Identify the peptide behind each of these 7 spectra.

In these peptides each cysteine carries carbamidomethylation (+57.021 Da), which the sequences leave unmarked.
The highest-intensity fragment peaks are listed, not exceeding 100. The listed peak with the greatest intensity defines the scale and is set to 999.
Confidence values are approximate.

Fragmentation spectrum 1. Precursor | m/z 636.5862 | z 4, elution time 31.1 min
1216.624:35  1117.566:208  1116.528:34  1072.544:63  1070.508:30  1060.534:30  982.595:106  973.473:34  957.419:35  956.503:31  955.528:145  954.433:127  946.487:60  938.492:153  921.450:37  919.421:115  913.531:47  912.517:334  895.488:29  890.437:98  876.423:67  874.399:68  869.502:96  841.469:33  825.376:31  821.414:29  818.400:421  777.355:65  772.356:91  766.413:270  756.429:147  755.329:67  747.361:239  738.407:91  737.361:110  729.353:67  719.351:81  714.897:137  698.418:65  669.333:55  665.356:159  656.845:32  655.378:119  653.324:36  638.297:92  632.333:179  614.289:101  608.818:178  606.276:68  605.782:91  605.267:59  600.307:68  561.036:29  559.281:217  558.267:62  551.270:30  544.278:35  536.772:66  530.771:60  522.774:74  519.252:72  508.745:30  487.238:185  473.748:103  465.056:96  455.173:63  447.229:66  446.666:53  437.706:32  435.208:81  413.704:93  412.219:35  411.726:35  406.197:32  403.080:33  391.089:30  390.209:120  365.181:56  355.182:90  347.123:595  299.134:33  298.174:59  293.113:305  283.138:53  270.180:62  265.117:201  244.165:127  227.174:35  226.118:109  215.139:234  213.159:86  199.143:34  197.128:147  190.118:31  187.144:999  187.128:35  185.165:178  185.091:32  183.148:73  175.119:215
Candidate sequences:
1) [Carbamyl]-VKDRDDFPVVLVGNKADLESQR [almost certain]
Calculated monoisotopic mass: 2542.3140 Da; Cleavages seen: 15 of 21; Source protein: Ras-related protein R-Ras (RRAS, P10301); Organism: Homo sapiens
Interpreted peaks: y(1) = 175.119, b(3)-NH3^2+ = 185.091, LVG internal = 270.180, y(6)-H2O^2+ = 365.181, y(3) = 390.209, y(8)^2+ = 473.748, b(8)^2+ = 508.745, y(4) = 519.252, y(9)^2+ = 530.771, b(9)^2+ = 558.267, y(10)^2+ = 559.281, y(11)-NH3^2+ = 600.307, y(11)^2+ = 608.818, y(5) = 632.333, y(12)-NH3^2+ = 656.845, y(12)^2+ = 665.356, y(13)^2+ = 714.897, y(6)-H2O = 729.353, y(6) = 747.361, b(6)-NH3 = 755.329, b(6) = 772.356, y(7) = 818.400, b(7) = 919.421, y(8) = 946.487, b(17)^2+ = 956.503, y(9) = 1060.534, y(10) = 1117.566, y(11) = 1216.624

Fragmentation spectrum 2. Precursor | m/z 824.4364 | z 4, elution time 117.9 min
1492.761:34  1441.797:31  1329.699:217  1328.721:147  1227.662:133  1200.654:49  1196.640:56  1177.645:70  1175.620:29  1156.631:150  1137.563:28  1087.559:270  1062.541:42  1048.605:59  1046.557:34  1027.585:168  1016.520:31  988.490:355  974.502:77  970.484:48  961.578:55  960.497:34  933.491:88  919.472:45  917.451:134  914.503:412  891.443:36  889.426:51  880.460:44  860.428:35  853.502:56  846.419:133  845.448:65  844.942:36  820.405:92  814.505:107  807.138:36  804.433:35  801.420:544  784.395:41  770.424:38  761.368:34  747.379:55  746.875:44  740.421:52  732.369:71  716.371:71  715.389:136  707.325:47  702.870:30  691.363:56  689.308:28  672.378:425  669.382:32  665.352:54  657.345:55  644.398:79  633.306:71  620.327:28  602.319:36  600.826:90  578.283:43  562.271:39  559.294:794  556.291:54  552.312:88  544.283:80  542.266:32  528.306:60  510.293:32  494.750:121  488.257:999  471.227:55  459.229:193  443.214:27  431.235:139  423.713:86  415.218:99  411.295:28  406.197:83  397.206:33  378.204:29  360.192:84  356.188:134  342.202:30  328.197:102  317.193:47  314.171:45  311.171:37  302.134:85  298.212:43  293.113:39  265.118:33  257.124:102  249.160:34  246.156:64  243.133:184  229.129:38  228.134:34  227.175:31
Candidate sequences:
1) YRIGVGAPVYMAAVLEYLTAEILELAGNAAR [highly likely]
Calculated monoisotopic mass: 3293.7482 Da; Cleavages seen: 13 of 30; Source protein: Core histone macro-H2A.1 (MACROH2A1, O75367); Organism: Homo sapiens
Interpreted peaks: IL internal = 227.175, VGA internal = 228.134, y(2)-NH3 = 229.129, LE internal = 243.133, y(2) = 246.156, NAA internal = 257.124, EY-CO internal = 265.118, EY internal = 293.113, TAE internal = 302.134, AEI internal = 314.171, y(3) = 317.193, VLE internal = 342.202, PVY internal = 360.192, YLT internal = 378.204, LEY internal = 406.197, LTAE internal = 415.218, y(4) = 431.235, y(5)-NH3 = 471.227, y(5) = 488.257, y(6)-NH3 = 542.266, y(6) = 559.294, PVYMA internal = 562.271, PVYMAA internal = 633.306, y(7) = 672.378, b(14)-NH3^2+ = 716.371, y(8)-NH3 = 784.395, y(8) = 801.420, y(9) = 914.503, y(10) = 1027.585, y(11) = 1156.631, y(12) = 1227.662, y(13) = 1328.721, y(14) = 1441.797

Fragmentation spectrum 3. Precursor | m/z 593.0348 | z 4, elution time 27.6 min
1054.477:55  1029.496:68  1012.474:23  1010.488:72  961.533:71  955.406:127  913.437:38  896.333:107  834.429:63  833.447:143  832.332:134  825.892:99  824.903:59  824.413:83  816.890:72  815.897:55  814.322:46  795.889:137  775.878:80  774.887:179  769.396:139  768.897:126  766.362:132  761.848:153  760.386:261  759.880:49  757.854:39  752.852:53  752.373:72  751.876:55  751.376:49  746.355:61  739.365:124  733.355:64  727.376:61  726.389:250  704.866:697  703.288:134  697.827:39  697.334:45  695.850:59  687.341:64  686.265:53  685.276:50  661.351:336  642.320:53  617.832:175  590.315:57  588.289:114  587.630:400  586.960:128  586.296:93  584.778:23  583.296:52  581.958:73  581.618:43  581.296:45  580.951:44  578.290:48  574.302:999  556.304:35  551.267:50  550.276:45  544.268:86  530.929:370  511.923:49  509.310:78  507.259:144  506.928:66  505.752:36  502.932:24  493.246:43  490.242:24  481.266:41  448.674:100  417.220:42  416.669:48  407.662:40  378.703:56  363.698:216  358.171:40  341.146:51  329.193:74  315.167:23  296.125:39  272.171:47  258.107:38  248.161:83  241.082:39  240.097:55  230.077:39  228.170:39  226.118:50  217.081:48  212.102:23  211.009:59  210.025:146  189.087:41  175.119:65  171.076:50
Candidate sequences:
1) NDKSEEEQSSSSVKKDETNVK with an M+1 precursor [highly likely]
Calculated monoisotopic mass: 2367.1038 Da; Cleavages seen: 10 of 20; Source protein: Heterogeneous nuclear ribonucleoproteins C1/C2 (HNRNPC, P07910); Organism: Homo sapiens
Interpreted peaks: b(3)-NH3^2+ = 171.076, y(2)-H2O = 228.170, b(2) = 230.077, TNV internal = 315.167, b(3)-NH3 = 341.146, b(3) = 358.171, b(7)-H2O^2+ = 407.662, b(7)^2+ = 416.669, y(7)^2+ = 417.220, y(8)^2+ = 481.266, y(5) = 590.315, y(11)^2+ = 617.832, y(12)^2+ = 661.351, b(6)-H2O = 685.276, b(6)-NH3 = 686.265, b(6) = 703.288, y(13)^2+ = 704.866, y(14)-NH3^2+ = 760.386, y(14)^2+ = 768.897, y(14)^2+ iso1 = 769.396, b(7)-H2O = 814.322, y(15)-H2O^2+ = 824.413, y(15)-NH3^2+ = 824.903, b(7) = 832.332, y(8) = 961.533

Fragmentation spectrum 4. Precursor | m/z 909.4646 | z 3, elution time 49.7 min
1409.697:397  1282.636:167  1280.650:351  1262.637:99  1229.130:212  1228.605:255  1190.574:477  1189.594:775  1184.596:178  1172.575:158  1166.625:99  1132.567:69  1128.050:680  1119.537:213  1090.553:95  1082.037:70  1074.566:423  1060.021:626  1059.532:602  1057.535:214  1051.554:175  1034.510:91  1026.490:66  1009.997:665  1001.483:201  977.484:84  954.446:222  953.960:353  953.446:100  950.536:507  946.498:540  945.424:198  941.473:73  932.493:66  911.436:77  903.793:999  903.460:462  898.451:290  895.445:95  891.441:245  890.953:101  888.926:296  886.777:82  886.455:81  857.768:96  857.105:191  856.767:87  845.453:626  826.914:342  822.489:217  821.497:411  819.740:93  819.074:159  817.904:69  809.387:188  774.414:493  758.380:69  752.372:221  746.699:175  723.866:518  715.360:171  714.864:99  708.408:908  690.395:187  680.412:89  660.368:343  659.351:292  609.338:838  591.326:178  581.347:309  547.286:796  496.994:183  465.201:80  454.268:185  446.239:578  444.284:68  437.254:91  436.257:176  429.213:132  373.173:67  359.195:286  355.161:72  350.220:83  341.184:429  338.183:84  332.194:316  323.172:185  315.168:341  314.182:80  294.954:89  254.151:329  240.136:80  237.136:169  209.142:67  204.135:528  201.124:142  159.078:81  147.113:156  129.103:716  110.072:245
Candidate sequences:
1) ASLSLHVLETNDEKDQTANLTNQGK [almost certain]
Calculated monoisotopic mass: 2725.3519 Da; Cleavages seen: 21 of 24; Source protein: Solute carrier organic anion transporter family member 1B1 (SLCO1B1, Q9Y6L6); Organism: Homo sapiens
Interpreted peaks: immonium H = 110.072, y(1)-H2O = 129.103, y(1) = 147.113, b(2) = 159.078, SL internal = 201.124, y(2) = 204.135, HV-CO internal = 209.142, HV internal = 237.136, b(3)-H2O = 254.151, y(3)-H2O = 314.182, y(3)-NH3 = 315.168, y(3) = 332.194, SLH internal = 338.183, b(4)-H2O = 341.184, LHV internal = 350.220, DEK-H2O internal = 355.161, b(4) = 359.195, DEK internal = 373.173, y(4)-NH3 = 429.213, SLHV internal = 437.254, y(4) = 446.239, b(5)-H2O = 454.268, y(5) = 547.286, a(6) = 581.347, b(6)-H2O = 591.326, b(6) = 609.338, y(12)^2+ = 659.351, y(6) = 660.368, a(7) = 680.412, b(7)-H2O = 690.395, b(7) = 708.408, y(13)-H2O^2+ = 714.864, y(13)-NH3^2+ = 715.360, y(13)^2+ = 723.866, y(7) = 774.414, b(15)-H2O^2+ = 817.904, y(22)^3+ = 819.074, b(8) = 821.497, b(15)^2+ = 826.914, y(8) = 845.453, y(23)^3+ = 856.767, y(23)^3+ iso1 = 857.105, y(16)^2+ = 888.926, b(16)^2+ = 890.953, prec-H2O^3+ = 903.460, prec-NH3^3+ = 903.793, b(17)^2+ = 941.473, y(9) = 946.498, b(9) = 950.536, y(17)^2+ = 953.446, y(18)-NH3^2+ = 1001.483, y(18)^2+ = 1009.997, y(10)-NH3 = 1057.535, y(19)^2+ = 1059.532, y(10) = 1074.566, b(20)-NH3^2+ = 1082.037, b(20)^2+ = 1090.553, y(20)-NH3^2+ = 1119.537, y(20)^2+ = 1128.050, b(21)-NH3^2+ = 1132.567, y(11)-NH3 = 1172.575, y(21)^2+ = 1184.596, y(11) = 1189.594, b(12)-H2O = 1262.637, b(12) = 1280.650, b(13) = 1409.697

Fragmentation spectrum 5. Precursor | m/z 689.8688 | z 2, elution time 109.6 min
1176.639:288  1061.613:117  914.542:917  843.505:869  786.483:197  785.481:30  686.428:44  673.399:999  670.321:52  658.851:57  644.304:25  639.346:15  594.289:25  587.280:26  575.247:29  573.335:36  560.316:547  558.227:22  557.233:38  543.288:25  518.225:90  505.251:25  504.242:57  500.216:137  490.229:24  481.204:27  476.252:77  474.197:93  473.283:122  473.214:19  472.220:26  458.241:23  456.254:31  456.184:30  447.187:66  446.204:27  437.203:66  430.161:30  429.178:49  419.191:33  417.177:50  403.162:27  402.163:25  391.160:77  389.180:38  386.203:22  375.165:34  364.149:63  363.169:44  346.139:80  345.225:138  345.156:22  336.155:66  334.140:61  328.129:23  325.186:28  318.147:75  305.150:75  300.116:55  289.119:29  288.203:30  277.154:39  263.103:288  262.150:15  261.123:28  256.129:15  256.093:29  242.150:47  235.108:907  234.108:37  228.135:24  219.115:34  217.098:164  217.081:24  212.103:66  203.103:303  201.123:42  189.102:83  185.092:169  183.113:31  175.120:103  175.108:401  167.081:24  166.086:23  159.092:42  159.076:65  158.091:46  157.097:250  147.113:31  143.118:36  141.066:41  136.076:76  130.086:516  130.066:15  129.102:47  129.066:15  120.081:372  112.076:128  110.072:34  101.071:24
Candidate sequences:
1) TTN[Deamidated]FAGILSQGLR [almost certain]
Calculated monoisotopic mass: 1377.7252 Da; Cleavages seen: 12 of 12; Source protein: Poly [ADP-ribose] polymerase 1 (PARP1, P09874); Organism: Homo sapiens
Interpreted peaks: immonium Q = 101.071, immonium F = 120.081, AG internal = 129.066, y(1)-NH3 = 158.091, a(2) = 175.108, y(1) = 175.120, LS-H2O internal = 183.113, b(2)-H2O = 185.092, LS internal = 201.123, b(2) = 203.103, TN[Deamidated] internal = 217.081, FA internal = 219.115, N[Deamidated]F-CO internal = 235.108, AGI internal = 242.150, N[Deamidated]F internal = 263.103, y(2) = 288.203, b(3)-H2O = 300.116, N[Deamidated]FA internal = 334.140, y(3) = 345.225, TN[Deamidated]F-H2O internal = 346.139, TN[Deamidated]F internal = 364.149, LSQG internal = 386.203, N[Deamidated]FAG internal = 391.160, b(4)-H2O = 447.187, y(4)-NH3 = 456.254, y(4) = 473.283, b(5)-H2O = 518.225, y(5)-NH3 = 543.288, y(5) = 560.316, b(6)-H2O = 575.247, y(12)^2+ = 639.346, y(6) = 673.399, y(7) = 786.483, y(8) = 843.505, y(9) = 914.542, y(10) = 1061.613, y(11) = 1176.639

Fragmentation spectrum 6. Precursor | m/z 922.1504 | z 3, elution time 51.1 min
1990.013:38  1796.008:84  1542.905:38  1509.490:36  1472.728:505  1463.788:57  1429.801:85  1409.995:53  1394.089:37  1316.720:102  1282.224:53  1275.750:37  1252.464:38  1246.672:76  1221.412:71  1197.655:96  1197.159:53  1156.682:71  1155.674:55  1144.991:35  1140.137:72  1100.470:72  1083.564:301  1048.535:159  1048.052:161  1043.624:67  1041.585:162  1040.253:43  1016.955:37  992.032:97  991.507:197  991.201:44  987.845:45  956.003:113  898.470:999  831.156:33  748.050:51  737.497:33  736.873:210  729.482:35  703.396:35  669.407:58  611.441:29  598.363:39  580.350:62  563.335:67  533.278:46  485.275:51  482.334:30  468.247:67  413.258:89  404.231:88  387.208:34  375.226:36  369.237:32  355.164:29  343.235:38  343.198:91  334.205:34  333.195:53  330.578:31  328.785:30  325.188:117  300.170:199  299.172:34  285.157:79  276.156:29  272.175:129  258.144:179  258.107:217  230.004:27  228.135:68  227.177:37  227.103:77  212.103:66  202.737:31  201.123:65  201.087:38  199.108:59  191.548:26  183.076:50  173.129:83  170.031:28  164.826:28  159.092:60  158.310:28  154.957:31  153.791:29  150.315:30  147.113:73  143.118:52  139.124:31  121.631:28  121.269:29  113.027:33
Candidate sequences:
1) SLGLNLALADPPESDRLQILNEAWK with an M+1 precursor [highly likely]
Calculated monoisotopic mass: 2762.4603 Da; Cleavages seen: 12 of 24; Source protein: VPS35 endosomal protein-sorting factor-like (VPS35L, Q7Z3J2); Organism: Homo sapiens
Interpreted peaks: y(1) = 147.113, immonium W = 159.092, a(2) = 173.129, b(2) = 201.123, b(3) = 258.144, GLN internal = 285.157, NLA internal = 299.172, y(2) = 333.195, y(3)-NH3 = 387.208, y(3) = 404.231, b(5)-NH3 = 468.247, b(5) = 485.275, y(4) = 533.278, b(6)-H2O = 580.350, b(6) = 598.363, y(15)^2+ = 898.470, y(16)^2+ = 956.003, y(17)^2+ = 991.507, y(18)^2+ = 1048.052, y(19)^2+ = 1083.564

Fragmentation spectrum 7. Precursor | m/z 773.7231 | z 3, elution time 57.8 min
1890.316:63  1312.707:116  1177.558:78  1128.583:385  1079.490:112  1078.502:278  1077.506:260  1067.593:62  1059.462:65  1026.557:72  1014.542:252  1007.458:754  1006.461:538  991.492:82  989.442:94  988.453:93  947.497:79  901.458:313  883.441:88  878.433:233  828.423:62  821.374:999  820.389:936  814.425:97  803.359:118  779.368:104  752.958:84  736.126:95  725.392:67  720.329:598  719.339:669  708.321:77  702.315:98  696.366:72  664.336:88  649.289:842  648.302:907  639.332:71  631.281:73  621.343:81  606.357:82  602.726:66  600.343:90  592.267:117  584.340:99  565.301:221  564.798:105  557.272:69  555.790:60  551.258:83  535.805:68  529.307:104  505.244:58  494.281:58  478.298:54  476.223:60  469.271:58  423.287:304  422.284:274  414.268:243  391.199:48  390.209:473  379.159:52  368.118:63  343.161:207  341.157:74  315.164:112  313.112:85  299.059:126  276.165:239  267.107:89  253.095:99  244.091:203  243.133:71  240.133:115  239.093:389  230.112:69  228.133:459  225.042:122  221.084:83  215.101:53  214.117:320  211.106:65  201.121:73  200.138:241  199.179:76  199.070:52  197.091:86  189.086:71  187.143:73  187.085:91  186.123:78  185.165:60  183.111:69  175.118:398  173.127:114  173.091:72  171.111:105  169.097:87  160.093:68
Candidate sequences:
1) VNEKIETSINLAWTAGSN[Deamidated]NTR [highly likely]
2) VNEKIETSINLAWTAGSNN[Deamidated]TR [less likely]
The fragments leave the site open.
Calculated monoisotopic mass: 2318.1503 Da; Cleavages seen: 17 of 20; Source protein: Non-selective voltage-gated ion channel VDAC3 (VDAC3, Q9Y277); Organism: Homo sapiens
Interpreted peaks (first sequence): TA internal = 173.091, y(1) = 175.118, a(2) = 186.123, TS internal = 189.086, b(2)-NH3 = 197.091, IN-CO internal = 200.138, b(2) = 214.117, IN internal = 228.133, TAG internal = 230.112, IE internal = 243.133, NE internal = 244.091, y(2) = 276.165, a(3) = 315.164, b(3) = 343.161, y(3) = 390.209, y(4) = 505.244, b(10)-H2O^2+ = 555.790, b(10)^2+ = 564.798, b(5) = 584.340, y(5) = 592.267, b(11)^2+ = 621.343, y(6)-H2O = 631.281, y(6) = 649.289, b(6)-NH3 = 696.366, y(7)-H2O = 702.315, y(7) = 720.329, y(8)-H2O = 803.359, b(7) = 814.425, y(8) = 821.374, b(8)-H2O = 883.441, b(8) = 901.458, y(9)-H2O = 989.442, y(9) = 1007.458, b(9) = 1014.542, y(10) = 1078.502, b(10) = 1128.583, b(12) = 1312.707

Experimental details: The sample analysed here came from Homo sapiens. The protease used was trypsin. Fragmentation technique: HCD.